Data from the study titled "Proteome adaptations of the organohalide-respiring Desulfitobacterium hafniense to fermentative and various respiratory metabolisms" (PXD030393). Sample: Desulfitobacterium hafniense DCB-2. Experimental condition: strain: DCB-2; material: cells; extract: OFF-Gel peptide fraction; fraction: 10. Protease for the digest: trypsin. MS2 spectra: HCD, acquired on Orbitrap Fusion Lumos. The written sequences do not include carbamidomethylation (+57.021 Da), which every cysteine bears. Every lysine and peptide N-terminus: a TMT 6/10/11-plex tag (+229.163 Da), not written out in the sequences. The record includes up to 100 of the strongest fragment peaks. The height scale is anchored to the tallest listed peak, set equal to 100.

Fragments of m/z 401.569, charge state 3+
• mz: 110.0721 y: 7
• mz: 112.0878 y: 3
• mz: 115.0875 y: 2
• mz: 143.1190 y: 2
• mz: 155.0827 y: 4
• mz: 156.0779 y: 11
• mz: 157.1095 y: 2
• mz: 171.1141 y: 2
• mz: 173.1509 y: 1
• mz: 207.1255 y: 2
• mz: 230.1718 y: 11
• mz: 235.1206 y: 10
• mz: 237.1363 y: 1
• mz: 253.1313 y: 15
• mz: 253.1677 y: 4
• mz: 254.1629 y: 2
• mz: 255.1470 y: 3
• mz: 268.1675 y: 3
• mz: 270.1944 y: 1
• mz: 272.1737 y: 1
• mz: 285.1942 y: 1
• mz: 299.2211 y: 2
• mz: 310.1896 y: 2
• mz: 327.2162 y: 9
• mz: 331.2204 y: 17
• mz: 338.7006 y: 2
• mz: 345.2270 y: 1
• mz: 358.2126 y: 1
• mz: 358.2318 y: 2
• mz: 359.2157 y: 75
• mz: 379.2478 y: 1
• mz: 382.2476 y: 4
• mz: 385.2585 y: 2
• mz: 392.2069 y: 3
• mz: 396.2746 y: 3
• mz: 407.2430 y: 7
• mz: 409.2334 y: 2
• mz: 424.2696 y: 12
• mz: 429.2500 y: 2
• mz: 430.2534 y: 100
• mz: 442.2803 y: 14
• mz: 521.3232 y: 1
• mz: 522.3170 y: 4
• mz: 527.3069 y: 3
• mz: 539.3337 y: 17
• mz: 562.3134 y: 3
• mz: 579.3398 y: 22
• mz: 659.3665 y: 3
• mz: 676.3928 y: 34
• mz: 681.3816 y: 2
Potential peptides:
* EAPPGLRPH: very strong, 99%
Mods: only the fixed ones | Molecular formula: C51[13C]4H88N15[15N]O14 | Theoretical neutral mass: 1201.6770 Da | Share of listed intensity explained: 83% | Bonds covered: 8 of 8 | Measured neutral mass: 1201.685 Da
Explained peaks: 156.0779 y1 | 253.1313 y2 | 409.2334 y3 | 522.3170 y4 | 579.3398 y5 | 676.3928 y6 | 338.7006 y6²⁺ | 359.2157 b1 | 430.2534 b2 | 527.3069 b3 | 681.3816 b5 | 235.1206 y2-H2O | 392.2069 y3-NH3 | 562.3134 y5-NH3 | 659.3665 y6-NH3 | 331.2204 a1 | 143.1190 int(GL-CO) | 155.0827 int(PG) | 171.1141 int(GL) | 254.1629 int(RP) | 268.1675 int(PGL) | 270.1944 int(LR) | 327.2162 int(GLR) | 424.2696 int(PGLR) | 521.3232 int(PPGLR) | 110.0721 imm(H) | 112.0878 imm(R-NH3) | 230.1718 whole tag